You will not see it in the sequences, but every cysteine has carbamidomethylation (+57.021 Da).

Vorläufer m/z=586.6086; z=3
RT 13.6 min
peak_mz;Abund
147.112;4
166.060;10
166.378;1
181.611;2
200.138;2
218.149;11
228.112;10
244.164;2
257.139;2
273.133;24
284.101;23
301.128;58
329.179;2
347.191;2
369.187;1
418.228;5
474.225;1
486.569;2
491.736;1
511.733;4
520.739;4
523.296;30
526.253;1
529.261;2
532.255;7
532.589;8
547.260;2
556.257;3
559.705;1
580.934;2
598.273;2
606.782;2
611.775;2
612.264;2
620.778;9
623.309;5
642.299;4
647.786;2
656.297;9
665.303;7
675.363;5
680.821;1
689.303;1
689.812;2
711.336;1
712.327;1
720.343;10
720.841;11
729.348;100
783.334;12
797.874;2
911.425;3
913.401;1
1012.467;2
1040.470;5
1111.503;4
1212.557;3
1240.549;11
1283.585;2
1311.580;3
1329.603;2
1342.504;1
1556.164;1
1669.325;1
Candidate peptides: {"YHPDRNQGDKEAEAK": "confident"}
PTMs: none
Chemical formula: C73H112N24O27
Mass error: -5.1 ppm
Explained intensity: 58%
Cleavages seen: 9 of 14
Ion assignments:
147.112 y1
200.138 y2-H2O
218.149 y2
273.133 a2
301.128 b2
329.179 y3-H2O
347.191 y3
369.187 internal PDR
418.228 y4
486.569 y13+++
529.261 y5-H2O
532.255 y14+++
532.589 y14+++ 13C
580.934 prec-NH3+++
623.309 y11++
675.363 y6
680.821 y12++
720.343 y13-H2O++
720.841 y13-NH3++
729.348 y13++
797.874 y14++

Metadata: The peptides result from digestion with trypsin. Recorded with HCD fragmentation (instrument: Orbitrap Fusion Lumos).